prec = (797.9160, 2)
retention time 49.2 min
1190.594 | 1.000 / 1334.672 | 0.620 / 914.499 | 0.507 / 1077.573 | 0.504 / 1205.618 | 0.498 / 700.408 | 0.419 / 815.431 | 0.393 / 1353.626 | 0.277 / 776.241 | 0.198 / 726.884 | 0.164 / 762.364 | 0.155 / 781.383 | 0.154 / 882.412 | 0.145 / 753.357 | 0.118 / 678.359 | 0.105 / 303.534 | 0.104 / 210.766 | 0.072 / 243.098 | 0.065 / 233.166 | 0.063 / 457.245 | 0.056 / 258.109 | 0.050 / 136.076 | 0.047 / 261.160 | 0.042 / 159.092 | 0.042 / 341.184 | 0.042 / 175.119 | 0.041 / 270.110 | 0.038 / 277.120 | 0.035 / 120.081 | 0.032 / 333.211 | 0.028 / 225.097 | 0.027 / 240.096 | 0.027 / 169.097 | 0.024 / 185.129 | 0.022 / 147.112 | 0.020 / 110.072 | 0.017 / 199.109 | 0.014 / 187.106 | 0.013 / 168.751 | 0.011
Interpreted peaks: F immonium 120.081 | Y immonium 136.076 | y1 175.119 | a2 233.166 | internal-EQ-H2O 240.096 | internal-EQ 258.109 | b2 261.160 | internal-FE 277.120 | y7 700.408 | y8 815.431 | y9 914.499 | y10 1077.573 | y11 1205.618 | y12 1334.672
Proposed peptides:
* LFEQYVDANAVVAR (prob. 99%)
Formula: C72H111N19O22; Monoisotopic mass: 1593.8151 Da; Precursor error: +1.5 ppm; Explained intensity: 53%; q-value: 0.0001; From protein: Phosphate acetyltransferase (CHLRE_09g396650v5, A8IZZ9); Residues: 425-438; Protein's organism: Chlamydomonas reinhardtii; Measured neutral mass: 1593.817 Da

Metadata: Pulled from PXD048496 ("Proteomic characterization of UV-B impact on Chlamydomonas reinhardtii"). Sample origin: Chlamydomonas reinhardtii. Sample conditions: material: cells, membrane-enriched pellet; treatment: control (UV-B blocked); time: 16 h; medium: High Salt Medium. For digestion, trypsin was used. MS instrument: Q Exactive HF.